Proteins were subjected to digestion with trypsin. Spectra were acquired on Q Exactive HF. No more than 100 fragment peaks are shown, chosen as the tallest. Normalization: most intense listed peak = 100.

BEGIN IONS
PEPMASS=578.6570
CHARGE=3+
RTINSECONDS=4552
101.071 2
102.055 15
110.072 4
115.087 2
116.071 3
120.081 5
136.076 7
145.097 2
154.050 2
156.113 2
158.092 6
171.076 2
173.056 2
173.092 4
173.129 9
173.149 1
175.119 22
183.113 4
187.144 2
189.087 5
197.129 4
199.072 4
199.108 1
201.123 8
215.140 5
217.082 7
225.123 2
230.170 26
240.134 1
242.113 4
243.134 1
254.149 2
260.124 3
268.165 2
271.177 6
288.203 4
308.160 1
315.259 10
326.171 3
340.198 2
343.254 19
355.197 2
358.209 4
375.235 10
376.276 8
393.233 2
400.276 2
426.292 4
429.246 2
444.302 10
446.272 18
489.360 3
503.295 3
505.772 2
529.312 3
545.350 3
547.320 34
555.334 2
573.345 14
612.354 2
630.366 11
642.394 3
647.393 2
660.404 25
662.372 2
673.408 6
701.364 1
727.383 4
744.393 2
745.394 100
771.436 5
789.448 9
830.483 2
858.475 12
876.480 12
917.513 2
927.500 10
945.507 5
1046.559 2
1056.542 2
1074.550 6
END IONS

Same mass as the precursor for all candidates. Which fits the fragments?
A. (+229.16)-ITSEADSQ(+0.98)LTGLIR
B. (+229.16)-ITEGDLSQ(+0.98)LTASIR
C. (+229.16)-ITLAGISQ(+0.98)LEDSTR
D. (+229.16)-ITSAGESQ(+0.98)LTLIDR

Option B.

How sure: confident
Assigned peaks: 175.12 is y(1) | 288.20 is y(2) | 375.24 is y(3) | 446.27 is y(4) | 547.32 is y(5) | 660.40 is y(6) | 789.45 is y(7) | 876.48 is y(8) | 343.25 is b(1) | 444.30 is b(2) | 573.35 is b(3) | 630.37 is b(4) | 745.39 is b(5) | 858.48 is b(6) | 945.51 is b(7) | 1074.55 is b(8) | 158.09 is y(1)-NH3 | 271.18 is y(2)-NH3 | 358.21 is y(3)-NH3 | 429.25 is y(4)-NH3 | 529.31 is y(5)-H2O | 642.39 is y(6)-H2O | 771.44 is y(7)-H2O | 426.29 is b(2)-H2O | 555.33 is b(3)-H2O | 612.35 is b(4)-H2O | 727.38 is b(5)-H2O | 927.50 is b(7)-H2O | 1056.54 is b(8)-H2O | 315.26 is a(1) | 545.35 is a(3) | 830.48 is a(6) | 917.51 is a(7) | 1046.56 is a(8) | 145.10 is internal-TA-CO | 173.06 is internal-GD | 173.09 is internal-TA | 173.13 is internal-LS-CO | 183.11 is internal-LS-H2O | 187.14 is internal-LT-CO | 189.09 is internal-SQ(+0.98)-CO | 197.13 is internal-LT-H2O | 199.07 is internal-SQ(+0.98)-H2O | 201.12 is internal-LS | 215.14 is internal-LT | 217.08 is internal-SQ(+0.98) | 242.11 is internal-TAS-H2O | 243.13 is internal-Q(+0.98)L | 260.12 is internal-TAS | 102.06 is imm(E) | 230.17 is cleaved tag